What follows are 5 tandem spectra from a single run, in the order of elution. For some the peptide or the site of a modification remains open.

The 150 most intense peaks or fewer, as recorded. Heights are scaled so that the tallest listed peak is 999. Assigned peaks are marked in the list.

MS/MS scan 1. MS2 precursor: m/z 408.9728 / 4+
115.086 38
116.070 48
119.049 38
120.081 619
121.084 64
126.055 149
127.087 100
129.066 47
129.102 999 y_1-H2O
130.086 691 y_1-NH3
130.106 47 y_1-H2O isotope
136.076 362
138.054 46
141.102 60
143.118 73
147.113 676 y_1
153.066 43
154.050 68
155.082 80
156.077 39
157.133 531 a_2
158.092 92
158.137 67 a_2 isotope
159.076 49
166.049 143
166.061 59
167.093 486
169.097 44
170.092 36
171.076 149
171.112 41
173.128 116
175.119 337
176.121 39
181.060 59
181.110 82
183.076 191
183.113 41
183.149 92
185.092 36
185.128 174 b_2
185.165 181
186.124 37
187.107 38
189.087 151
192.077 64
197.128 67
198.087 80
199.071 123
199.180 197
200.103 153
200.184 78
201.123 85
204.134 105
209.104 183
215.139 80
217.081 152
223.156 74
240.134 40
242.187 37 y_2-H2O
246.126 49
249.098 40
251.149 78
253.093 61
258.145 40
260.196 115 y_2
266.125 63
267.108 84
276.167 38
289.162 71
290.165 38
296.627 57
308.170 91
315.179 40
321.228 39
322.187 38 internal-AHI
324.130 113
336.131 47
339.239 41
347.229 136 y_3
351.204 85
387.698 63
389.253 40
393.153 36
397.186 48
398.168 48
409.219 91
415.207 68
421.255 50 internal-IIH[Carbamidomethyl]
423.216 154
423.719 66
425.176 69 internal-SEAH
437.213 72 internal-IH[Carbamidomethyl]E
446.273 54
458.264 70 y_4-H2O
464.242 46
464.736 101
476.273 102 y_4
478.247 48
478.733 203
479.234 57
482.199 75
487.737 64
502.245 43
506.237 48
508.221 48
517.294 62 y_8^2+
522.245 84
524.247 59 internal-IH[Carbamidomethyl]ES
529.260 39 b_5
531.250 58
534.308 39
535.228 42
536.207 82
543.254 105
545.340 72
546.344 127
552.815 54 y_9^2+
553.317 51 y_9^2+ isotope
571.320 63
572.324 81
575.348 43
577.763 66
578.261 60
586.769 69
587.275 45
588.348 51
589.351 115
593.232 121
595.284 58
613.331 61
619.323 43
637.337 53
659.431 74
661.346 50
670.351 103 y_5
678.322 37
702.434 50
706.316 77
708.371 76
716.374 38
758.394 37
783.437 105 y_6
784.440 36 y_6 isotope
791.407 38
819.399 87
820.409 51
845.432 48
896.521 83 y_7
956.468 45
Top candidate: LAQSEAHIIH[Carbamidomethyl]ESLK
Conf.: favoured
Other candidates: none close
Precursor neutral mass: 1631.862 Da

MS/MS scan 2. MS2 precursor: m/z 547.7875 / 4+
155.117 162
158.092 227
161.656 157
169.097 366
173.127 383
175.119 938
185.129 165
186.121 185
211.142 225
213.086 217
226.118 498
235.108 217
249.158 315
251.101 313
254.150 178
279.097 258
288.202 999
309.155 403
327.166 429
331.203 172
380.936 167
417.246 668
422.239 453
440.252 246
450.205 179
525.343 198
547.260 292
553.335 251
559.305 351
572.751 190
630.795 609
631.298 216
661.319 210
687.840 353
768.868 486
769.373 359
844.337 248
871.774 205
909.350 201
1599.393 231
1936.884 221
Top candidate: not identified
Precursor neutral mass: 2187.121 Da

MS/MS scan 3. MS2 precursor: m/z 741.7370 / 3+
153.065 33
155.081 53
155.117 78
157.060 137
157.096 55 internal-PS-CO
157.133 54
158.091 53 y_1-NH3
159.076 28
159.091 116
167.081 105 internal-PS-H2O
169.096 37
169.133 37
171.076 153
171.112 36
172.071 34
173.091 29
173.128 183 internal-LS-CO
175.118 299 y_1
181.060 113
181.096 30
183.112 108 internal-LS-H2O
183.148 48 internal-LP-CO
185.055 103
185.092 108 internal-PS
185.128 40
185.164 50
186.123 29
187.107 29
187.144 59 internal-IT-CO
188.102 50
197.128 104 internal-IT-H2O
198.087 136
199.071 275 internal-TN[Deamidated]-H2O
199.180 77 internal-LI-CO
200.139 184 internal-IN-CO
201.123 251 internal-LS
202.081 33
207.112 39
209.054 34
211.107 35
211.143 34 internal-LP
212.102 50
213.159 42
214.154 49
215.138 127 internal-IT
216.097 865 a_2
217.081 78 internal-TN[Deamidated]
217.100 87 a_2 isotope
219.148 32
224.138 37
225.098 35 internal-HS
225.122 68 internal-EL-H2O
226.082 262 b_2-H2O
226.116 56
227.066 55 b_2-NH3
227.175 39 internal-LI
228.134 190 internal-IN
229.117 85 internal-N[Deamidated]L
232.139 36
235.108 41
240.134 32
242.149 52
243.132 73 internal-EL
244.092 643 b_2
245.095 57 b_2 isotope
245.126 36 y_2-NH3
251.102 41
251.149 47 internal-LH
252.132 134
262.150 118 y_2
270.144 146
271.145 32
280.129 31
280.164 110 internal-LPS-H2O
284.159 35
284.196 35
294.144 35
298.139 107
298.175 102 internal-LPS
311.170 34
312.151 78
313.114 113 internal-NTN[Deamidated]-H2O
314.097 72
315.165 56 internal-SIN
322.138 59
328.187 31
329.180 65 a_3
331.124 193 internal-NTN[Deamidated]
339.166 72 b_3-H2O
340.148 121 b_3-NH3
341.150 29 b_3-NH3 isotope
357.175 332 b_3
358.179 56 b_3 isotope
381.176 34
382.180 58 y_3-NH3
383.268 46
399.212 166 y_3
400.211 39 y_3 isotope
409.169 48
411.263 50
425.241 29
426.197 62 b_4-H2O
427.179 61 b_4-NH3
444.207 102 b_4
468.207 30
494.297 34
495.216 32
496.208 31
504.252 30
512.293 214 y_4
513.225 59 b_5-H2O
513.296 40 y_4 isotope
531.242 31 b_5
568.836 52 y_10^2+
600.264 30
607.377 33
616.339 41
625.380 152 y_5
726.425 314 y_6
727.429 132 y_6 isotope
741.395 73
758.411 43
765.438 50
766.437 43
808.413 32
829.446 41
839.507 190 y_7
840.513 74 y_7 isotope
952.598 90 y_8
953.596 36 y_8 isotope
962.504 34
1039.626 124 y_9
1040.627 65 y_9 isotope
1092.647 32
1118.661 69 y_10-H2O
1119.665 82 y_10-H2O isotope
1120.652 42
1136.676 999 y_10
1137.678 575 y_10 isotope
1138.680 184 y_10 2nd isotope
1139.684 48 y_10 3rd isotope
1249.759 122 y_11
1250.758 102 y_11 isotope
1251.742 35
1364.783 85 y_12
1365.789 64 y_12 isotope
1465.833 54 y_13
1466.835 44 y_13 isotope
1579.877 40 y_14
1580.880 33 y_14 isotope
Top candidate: NELSSINTN[Deamidated]LPSLITILHSR
Conf.: probable
Other candidates: none close
Calculated mass: 2222.1907 Da | Explained intensity: 74% | Precursor neutral mass: 2222.189 Da | Order not fixed by the main ion series: N1-E2

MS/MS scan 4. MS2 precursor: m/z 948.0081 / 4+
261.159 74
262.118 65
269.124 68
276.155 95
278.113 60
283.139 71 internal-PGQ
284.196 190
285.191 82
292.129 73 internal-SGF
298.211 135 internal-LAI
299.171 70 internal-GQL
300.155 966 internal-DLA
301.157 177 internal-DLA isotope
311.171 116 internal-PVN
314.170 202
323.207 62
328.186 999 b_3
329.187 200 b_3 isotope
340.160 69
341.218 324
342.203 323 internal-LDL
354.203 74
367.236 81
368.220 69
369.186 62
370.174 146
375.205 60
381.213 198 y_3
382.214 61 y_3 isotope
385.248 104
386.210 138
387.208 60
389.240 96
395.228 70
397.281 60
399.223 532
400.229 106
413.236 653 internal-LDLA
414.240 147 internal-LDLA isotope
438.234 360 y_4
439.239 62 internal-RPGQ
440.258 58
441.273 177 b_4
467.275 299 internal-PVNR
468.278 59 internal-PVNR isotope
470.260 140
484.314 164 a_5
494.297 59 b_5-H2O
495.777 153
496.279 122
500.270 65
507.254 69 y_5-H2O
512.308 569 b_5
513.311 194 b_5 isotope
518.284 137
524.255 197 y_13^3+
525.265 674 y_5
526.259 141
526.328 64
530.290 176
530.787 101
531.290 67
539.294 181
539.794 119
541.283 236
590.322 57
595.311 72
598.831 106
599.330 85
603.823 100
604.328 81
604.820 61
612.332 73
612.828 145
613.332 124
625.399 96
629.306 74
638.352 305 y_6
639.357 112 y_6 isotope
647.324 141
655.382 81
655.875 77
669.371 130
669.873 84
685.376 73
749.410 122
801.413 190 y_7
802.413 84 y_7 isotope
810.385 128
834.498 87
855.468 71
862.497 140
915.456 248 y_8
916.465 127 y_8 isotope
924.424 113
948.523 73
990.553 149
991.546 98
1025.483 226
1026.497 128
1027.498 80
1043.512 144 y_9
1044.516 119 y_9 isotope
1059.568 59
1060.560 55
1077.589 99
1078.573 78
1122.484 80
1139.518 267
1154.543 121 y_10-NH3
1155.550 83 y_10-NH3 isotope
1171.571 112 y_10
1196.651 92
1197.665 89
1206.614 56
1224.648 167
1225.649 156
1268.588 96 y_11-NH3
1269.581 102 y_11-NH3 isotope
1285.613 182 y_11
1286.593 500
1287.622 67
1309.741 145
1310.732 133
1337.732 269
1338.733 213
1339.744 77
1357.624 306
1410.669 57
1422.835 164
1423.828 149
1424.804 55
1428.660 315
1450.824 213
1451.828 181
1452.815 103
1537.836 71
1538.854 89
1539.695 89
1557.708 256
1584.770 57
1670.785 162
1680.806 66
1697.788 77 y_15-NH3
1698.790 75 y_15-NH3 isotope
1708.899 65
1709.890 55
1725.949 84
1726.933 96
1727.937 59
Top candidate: VLDLAIPVNRPGQLQSFLLSGNK[Carbamyl]NQQNYLSGFSK
Conf.: uncertain
Other candidates: none close
Precursor neutral mass: 3788.003 Da

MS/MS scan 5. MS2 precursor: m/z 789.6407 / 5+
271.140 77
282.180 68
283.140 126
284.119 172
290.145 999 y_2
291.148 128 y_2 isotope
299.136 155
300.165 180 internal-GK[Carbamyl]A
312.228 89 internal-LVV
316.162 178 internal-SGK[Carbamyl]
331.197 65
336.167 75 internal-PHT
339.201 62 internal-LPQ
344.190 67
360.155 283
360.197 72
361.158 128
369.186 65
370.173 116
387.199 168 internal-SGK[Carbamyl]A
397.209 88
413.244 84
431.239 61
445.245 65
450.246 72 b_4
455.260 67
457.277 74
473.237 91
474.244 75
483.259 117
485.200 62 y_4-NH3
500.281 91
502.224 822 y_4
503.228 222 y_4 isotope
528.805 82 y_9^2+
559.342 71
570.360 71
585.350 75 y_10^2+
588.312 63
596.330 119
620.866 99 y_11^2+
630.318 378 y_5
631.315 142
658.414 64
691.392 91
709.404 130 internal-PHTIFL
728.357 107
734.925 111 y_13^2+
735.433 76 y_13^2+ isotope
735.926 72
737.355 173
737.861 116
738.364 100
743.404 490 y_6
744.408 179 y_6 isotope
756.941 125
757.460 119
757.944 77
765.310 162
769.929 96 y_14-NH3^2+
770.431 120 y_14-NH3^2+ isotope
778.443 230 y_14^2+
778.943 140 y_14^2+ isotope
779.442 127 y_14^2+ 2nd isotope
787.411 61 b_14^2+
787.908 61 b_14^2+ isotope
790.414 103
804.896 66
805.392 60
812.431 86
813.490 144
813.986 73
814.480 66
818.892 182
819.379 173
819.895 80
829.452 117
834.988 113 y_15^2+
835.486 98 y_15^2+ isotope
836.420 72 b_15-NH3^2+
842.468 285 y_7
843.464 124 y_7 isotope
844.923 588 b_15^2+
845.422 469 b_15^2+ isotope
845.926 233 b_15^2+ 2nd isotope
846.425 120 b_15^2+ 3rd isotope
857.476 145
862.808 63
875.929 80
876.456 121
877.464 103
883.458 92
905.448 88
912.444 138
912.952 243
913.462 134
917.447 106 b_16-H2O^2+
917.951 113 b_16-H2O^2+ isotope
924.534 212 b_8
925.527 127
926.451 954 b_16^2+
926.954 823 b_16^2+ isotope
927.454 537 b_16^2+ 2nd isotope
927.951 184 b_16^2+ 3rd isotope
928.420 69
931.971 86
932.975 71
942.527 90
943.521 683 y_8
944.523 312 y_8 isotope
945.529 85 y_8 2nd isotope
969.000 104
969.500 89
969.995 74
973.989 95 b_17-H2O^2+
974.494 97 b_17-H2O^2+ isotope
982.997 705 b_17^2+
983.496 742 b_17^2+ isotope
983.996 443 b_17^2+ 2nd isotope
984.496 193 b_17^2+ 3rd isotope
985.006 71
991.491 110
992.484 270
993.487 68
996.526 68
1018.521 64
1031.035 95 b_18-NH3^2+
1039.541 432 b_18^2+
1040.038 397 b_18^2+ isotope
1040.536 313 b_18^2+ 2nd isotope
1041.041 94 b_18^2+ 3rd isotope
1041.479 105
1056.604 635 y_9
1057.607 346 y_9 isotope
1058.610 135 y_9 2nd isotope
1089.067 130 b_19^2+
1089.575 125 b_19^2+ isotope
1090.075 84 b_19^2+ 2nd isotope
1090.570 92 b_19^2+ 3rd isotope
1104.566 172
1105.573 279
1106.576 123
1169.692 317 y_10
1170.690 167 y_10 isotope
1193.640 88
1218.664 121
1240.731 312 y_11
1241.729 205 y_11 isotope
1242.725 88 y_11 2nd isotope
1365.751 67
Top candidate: SKPHTIFLPQHTDADYILVVLSGK[Carbamyl]AILTVLKPDDR
Conf.: probable
Other candidates: none close
Calculated mass: 3943.1571 Da | Explained intensity: 68% | Precursor neutral mass: 3943.167 Da | Order not fixed by the main ion series: S1-H4, T5-L8, P9-A14, G23-K24, P32-D33, D34-R35

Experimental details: Digestion was done with trypsin. Fragmentation was done with HCD.